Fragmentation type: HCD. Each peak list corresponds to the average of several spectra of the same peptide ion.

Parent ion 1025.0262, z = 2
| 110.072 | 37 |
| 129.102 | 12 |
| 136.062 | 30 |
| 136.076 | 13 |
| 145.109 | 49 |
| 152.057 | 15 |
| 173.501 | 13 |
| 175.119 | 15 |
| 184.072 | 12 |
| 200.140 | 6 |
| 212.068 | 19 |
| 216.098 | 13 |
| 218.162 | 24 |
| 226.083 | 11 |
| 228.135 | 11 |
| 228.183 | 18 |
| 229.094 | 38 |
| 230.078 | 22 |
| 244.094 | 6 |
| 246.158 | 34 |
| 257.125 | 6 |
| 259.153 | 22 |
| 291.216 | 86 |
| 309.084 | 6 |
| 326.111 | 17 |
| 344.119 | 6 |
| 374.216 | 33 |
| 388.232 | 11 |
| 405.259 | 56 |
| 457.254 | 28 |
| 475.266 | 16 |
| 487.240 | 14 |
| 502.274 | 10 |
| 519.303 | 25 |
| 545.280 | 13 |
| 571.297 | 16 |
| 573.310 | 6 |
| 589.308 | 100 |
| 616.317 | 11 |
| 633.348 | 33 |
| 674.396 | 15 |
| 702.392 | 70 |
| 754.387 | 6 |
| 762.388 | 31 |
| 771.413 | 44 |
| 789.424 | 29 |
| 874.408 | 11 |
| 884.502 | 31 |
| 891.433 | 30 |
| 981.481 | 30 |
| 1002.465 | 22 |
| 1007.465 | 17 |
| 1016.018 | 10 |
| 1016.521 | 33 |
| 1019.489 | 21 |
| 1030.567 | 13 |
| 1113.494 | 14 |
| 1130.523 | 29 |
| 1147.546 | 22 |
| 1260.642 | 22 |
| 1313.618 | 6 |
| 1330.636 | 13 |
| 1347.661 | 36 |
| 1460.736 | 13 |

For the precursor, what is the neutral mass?
That works out to 2048.038 Da: (m/z − 1.00728) × 2.

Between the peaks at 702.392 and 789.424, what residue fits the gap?
The difference is 87.032, which corresponds to serine (S), residue mass 87.032.

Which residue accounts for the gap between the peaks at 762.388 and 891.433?
Subtraction gives 129.045, which matches the residue mass of glutamate (E) (129.043).

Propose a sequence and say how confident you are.
[iTRAQ4plex]-TQTNLSIQQEENNNK[iTRAQ4plex] (near certain, 99%)

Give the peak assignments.
589.308 is b4, 291.216 is y1, 702.392 is b5, 405.259 is y2, 145.109 is cleaved tag, 771.413 is b6-18, 229.094 is internal NN, 1347.661 is y10, 246.158 is b1, 374.216 is b2, 633.348 is y4, 1016.521 is parent-17^2+, 762.388 is y5, 884.502 is b7-18, 891.433 is y6, 789.424 is b6, 1130.523 is y8-17, 457.254 is b3-18, 519.303 is y3, 218.162 is a1, 1147.546 is y8, 1002.465 is y7-17, 1260.642 is y9, 1019.489 is y7, 475.266 is b3, 571.297 is b4-18, 674.396 is a5, 1030.567 is b8, 1330.636 is y10-17, 216.098 is internal TN, 226.083 is internal EN-18, 388.232 is y2-17, 874.408 is y6-17, 228.135 is internal NL, 616.317 is y4-17, 1016.018 is parent-18^2+, 502.274 is y3-17, 200.140 is internal NL-28, 244.094 is internal EN, 257.125 is internal QQ